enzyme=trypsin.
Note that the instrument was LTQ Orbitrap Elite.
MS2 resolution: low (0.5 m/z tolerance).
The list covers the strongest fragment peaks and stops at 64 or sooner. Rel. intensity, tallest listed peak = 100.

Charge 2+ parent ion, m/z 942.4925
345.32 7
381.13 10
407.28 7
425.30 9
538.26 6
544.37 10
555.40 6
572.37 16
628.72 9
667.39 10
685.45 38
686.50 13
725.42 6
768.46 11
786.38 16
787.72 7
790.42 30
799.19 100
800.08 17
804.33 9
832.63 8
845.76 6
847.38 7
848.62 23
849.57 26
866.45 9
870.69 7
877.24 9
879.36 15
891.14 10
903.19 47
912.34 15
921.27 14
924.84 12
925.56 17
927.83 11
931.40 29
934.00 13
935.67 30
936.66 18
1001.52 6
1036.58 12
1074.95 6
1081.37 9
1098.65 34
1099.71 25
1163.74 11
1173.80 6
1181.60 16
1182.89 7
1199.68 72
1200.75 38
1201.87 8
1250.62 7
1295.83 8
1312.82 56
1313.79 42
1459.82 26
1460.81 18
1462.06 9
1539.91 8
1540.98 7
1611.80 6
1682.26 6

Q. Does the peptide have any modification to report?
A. No, there is none to report.

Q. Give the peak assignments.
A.
345.32: y3
407.28: b3-H2O
425.30: b3
544.37: a4
555.40: b4-NH3
572.37: b4
667.39: b5-H2O
685.45: b5 or y7
768.46: b6-H2O
786.38: b6
799.19: y14 2+
848.62: y8
849.57: y15 2+
931.40: b7-H2O
935.67: y9
936.66: y9 iso1
1036.58: b8
1098.65: y10
1099.71: y10 iso1
1181.60: b9-H2O
1199.68: y11
1200.75: y11 iso1
1295.83: y12-NH3
1312.82: y12
1313.79: y12 iso1
1459.82: y13
1460.81: y13 iso1
1539.91: b13
1540.98: b13 iso1

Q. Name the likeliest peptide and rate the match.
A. WTHFLTYSYGALVAVR
How sure: 99%
Other possibilities: n/a

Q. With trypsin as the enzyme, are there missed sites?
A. None.

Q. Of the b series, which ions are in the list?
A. b3, b4, b6, b8 and b13.

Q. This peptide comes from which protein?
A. AB hydrolase-1 domain-containing protein (Tb07.15M23.630, Q57Y49), residues 144 to 159.

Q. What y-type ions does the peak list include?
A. y3, y8, y9, y10, y11, y12, y13, y14 and y15.